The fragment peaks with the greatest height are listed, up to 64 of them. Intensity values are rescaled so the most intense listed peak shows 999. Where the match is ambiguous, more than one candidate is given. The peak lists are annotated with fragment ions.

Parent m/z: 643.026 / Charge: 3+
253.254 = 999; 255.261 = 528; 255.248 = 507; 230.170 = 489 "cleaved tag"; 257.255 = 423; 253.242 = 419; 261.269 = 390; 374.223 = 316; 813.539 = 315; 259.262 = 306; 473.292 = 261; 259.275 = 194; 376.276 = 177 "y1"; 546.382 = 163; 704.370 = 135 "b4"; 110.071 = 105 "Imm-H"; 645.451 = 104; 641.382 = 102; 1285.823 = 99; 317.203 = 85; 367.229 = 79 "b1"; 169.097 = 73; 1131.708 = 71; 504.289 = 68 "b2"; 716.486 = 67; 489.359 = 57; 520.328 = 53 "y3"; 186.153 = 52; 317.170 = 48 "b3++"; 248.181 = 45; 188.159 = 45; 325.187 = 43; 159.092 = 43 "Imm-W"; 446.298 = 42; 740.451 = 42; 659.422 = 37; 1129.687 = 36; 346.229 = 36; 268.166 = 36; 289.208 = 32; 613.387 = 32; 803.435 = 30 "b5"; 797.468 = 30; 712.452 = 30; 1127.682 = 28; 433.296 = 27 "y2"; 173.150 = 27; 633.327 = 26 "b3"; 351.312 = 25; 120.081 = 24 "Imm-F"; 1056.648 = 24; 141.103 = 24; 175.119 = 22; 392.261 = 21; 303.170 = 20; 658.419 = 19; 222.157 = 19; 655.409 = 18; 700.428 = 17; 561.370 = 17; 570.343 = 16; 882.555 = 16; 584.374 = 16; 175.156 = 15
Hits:
  [+229.1629]-HHEAVITFGWSGK[+229.1629] - probable, 90%
Modifications: a TMT 6/10/11-plex tag on the N-terminus and a TMT 6/10/11-plex tag on K13 | Chemical formula: C84[13C]8H137N21[15N]2O22 | Cleavages seen: 8 of 12 | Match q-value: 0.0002 | Neutral mass: 1926.056 Da | Order not shown by the fragments: I6-W10
Another precursor seems to contribute: [+229.1629]-SGVPAVGLK[+229.1629] (2+, m/z 643.42): b2 374.223, b3 473.292, y2 489.359, y3 546.382, b4 570.343, b5 641.382, y4 645.451, y5 716.486, b6 740.451, b7 797.468, y6 813.539

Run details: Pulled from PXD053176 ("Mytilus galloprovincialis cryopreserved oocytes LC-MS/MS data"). The sample is from Mytilus galloprovincialis. Recorded for this sample: material: oocytes; multiplexed conditions: seawater control, DMSO 1.5 M, ethylene glycol 1.5 M, each cryoprotectant with flash freezing or monitored slow freezing; fraction: 6. The digestion used trypsin. Mass spectrometer: LTQ Orbitrap Elite.